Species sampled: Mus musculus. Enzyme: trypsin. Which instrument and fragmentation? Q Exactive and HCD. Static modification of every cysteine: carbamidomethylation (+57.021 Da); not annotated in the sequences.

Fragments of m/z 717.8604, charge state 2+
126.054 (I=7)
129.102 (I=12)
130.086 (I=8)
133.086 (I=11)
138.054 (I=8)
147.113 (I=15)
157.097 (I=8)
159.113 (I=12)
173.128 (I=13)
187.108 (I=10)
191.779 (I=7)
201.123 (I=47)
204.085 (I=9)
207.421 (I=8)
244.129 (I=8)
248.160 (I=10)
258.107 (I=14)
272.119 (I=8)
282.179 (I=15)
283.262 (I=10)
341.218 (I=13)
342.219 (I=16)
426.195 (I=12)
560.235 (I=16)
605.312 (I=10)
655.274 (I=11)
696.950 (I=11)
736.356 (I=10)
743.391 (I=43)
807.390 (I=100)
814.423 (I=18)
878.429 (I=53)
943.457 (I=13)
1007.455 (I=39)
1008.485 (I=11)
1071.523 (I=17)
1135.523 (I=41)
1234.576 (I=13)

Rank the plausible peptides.
ISVGAEAPSM(+15.99)IDTK - 99%

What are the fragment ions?
m/z 129.102: y1-H2O
m/z 130.086: y1-NH3
m/z 147.113: y1
m/z 157.097: int(VG)
m/z 159.113: int(SV-CO)
m/z 173.128: a2
m/z 187.108: int(SV)
m/z 201.123: b2
m/z 244.129: int(SVG)
m/z 248.160: y2
m/z 258.107: int(GAE)
m/z 282.179: b3-H2O
m/z 560.235: int(PSM(+15.99)ID)
m/z 743.391: y7-CH4SO
m/z 807.390: y7
m/z 814.423: y8-CH4SO
m/z 878.429: y8
m/z 1071.523: y11-CH4SO
m/z 1135.523: y11

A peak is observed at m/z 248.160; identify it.
m/z 248.160 is due to y2, that is, the last 2 residues (TK), charge 1+.

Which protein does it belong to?
5-oxoprolinase (Oplah, Q8K010), residues 719 to 732.